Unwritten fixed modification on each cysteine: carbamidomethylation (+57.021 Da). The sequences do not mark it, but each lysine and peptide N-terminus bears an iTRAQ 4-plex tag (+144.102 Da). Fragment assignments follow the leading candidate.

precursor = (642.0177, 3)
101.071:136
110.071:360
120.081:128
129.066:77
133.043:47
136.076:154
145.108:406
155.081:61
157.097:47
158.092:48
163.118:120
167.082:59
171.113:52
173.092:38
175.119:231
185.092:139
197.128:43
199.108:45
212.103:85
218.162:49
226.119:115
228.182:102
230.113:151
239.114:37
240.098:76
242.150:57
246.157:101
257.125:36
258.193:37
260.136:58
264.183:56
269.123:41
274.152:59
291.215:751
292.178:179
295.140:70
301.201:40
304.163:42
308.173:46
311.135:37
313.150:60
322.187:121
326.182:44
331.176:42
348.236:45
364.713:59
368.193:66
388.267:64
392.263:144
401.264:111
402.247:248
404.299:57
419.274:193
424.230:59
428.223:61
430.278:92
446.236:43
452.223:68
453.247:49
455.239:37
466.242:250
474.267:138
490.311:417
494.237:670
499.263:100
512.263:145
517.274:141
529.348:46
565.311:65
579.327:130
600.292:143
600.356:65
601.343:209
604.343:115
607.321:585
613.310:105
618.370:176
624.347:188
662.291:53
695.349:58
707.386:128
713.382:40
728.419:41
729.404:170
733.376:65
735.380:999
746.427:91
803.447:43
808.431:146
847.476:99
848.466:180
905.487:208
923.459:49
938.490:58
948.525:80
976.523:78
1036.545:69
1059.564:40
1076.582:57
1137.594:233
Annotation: 101.071 is imm Q; 129.066 is internal-GA; 136.076 is imm Y; 145.108 is intact tag; 155.081 is internal-AT-H2O; 171.113 is internal-IG; 173.092 is internal-AT; 212.103 is internal-TQ-H2O; 230.113 is internal-TQ; 242.150 is internal-LQ; 246.157 is a1; 257.125 is internal-QQ; 274.152 is b1; 291.215 is y1; 331.176 is b2; 401.264 is y2-H2O; 402.247 is y2-NH3; 419.274 is y2; 466.242 is a3; 490.311 is y3; 494.237 is b3; 579.327 is a4; 600.356 is y4-H2O; 601.343 is y4-NH3; 607.321 is b4; 618.370 is y4; 707.386 is a5; 729.404 is y5-NH3; 735.380 is b5; 746.427 is y5; 847.476 is y6; 848.466 is b6; 905.487 is b7; 948.525 is y7; 976.523 is b8; 1059.564 is b9-H2O; 1076.582 is y9
Ranked matches:
* EGYLQIGATTQQAQK | 99%
Mods: only the fixed ones
Formula: C78[13C]6H138N22[15N]2O27
Calculated mass: 1923.0305 Da
Error: +0.4 ppm
Cleavages seen: 14 of 14
From protein: Carboxylesterase 1E (Ces1e, Q64176)
Location: 523-537
Organism: Mus musculus
Stretches of unproven order: none

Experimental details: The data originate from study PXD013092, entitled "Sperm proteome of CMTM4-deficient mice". Sample organism: Mus musculus. Protease for the digest: trypsin. Recorded on Q Exactive.